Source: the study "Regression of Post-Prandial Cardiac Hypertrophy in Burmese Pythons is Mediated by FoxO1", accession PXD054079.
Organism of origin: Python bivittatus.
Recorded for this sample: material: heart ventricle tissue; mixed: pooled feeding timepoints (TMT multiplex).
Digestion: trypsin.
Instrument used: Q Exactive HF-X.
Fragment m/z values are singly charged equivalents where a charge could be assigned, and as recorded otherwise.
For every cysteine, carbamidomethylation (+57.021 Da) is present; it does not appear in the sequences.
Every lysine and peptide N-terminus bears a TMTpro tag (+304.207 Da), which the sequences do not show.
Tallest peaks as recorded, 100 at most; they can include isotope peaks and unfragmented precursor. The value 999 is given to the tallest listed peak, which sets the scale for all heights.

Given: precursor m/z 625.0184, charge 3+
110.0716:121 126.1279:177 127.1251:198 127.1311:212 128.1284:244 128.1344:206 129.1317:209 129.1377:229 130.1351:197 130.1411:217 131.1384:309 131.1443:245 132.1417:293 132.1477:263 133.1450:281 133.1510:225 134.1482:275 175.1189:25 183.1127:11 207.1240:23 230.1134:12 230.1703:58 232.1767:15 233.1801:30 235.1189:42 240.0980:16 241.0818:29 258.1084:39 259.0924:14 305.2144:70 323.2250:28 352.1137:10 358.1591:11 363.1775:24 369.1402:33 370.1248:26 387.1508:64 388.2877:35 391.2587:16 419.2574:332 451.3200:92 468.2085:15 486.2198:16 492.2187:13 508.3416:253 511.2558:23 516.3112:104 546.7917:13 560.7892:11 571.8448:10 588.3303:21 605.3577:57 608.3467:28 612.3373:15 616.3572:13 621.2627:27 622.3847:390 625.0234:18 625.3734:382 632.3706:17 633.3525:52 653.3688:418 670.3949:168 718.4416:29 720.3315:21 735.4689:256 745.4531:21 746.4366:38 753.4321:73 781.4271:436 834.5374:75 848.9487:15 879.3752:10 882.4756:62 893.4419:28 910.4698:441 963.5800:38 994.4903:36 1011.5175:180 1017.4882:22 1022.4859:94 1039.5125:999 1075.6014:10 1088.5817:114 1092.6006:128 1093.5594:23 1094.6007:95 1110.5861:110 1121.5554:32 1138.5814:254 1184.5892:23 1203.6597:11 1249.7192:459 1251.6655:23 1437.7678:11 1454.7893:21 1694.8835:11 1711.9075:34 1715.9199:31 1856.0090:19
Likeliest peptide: NPHQEEVINGK
Match probability: 99%
Modifications: only the fixed ones; Molecular formula: C69[13C]14H135N19[15N]4O25; Protein match: Endoribonuclease LACTB2 (LACTB2, A0A9F5IY47); Protein positions: 107-117; Observed mass: 1872.033 Da; Stretches of unproven order: none
Fragment assignments: b6 (1039.5125); b5 (910.4698); b4 (781.4271); b3 (653.3688); y3 (622.3847); b1 (419.2574); reporter ion (131.1384); reporter ion (132.1417); reporter ion (133.1450); reporter ion (134.1482); reporter ion (132.1477); y4 (735.4689); b7 (1138.5814); y2 (508.3416); reporter ion (131.1443); reporter ion (128.1284); reporter ion (129.1377); reporter ion (133.1510); reporter ion (130.1411); reporter ion (127.1311); reporter ion (129.1317); reporter ion (128.1344); reporter ion (127.1251); reporter ion (130.1351); a6 (1011.5175); reporter ion (126.1279); immonium H (110.0716); a7 (1110.5861); b2 (516.3112); b6-NH3 (1022.4859); y1 (451.3200); y5 (834.5374); a4 (753.4321); whole tag (305.2144); int QEE (387.1508); a5 (882.4756); y3-NH3 (605.3577); int PH (235.1189); int QE (258.1084); y6 (963.5800); int QEE-H2O (369.1402); b7-NH3 (1121.5554); y4-NH3 (718.4416); int EE-H2O (241.0818); b5-NH3 (893.4419); int PHQEE (621.2627); int PHQ (363.1775); b6-H2O(2+) (511.2558); int PH-CO (207.1240); b8 (1251.6655); int PHQEEV (720.3315); y10 (1454.7893); parent(3+) (625.0234); int QEEV (486.2198); a1 (391.2587); int QE-H2O (240.0980); int EE (259.0924); int PHQE (492.2187); int QE-CO (230.1134); b7-H2O(2+) (560.7892); y8-NH3 (1203.6597); int EEV (358.1591); y10-NH3 (1437.7678); y7-NH3 (1075.6014)